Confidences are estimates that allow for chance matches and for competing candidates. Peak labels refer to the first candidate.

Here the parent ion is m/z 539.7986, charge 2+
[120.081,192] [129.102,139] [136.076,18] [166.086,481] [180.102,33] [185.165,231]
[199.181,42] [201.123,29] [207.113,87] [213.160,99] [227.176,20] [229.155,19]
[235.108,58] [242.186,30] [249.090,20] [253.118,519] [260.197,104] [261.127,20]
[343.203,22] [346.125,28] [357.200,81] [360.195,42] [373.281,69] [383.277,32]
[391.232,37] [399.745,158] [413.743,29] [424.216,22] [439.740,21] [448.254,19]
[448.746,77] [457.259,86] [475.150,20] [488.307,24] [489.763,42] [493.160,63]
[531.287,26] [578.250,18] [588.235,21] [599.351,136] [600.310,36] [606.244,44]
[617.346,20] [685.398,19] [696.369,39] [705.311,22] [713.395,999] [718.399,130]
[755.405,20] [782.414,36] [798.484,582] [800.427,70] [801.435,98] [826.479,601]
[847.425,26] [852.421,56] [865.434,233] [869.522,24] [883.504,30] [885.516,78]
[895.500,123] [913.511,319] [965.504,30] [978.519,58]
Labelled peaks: 166.086 = y1 +F | 253.118 = y2 +S | 852.421 = y7 | 965.504 = y8 +L | 227.176 = b2 +IL | 383.277 = b3 +R | 599.351 = b5 +TD | 713.395 = b6 +N | 357.200 = b6++ | 826.479 = b7 +I | 413.743 = b7++ | 913.511 = b8 +S | 457.259 = b8++ | 235.108 = y2-H2O | 578.250 = y5-NH3 | 696.369 = b6-NH3 | 895.500 = b8-H2O | 448.254 = b8-H2O++ | 448.746 = b8-NH3++ | 199.181 = a2 | 685.398 = a6 | 798.484 = a7 | 885.516 = a8 | 531.287 = prec-NH3++ | 201.123 = int(IS) | 120.081 = imm F
Sequence: ILRTDNISF, 99%
Matched intensity: 68%
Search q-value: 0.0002
Neutral mass: 1077.583 Da
Stretches of unproven order: T4-D5
Probable co-eluting peptide: VLM(ox)TEDIKL (2+), giving 213.160 = b2 | 260.197 = y2 | 360.195 = b3 | 373.281 = y3 | 488.307 = y4 | 617.346 = y5 | 705.311 = b6 | 718.399 = y6 | 865.434 = y7 | 978.519 = y8

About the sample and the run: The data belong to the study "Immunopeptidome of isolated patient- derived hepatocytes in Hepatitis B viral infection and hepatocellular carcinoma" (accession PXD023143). Source species: Homo sapiens. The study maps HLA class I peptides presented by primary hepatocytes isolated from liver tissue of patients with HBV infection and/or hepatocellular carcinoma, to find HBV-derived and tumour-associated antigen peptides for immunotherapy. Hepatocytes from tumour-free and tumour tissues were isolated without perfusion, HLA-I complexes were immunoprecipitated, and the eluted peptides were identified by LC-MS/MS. The peptides were not produced by a protease digestion step. Measured on Orbitrap Fusion Lumos (HCD).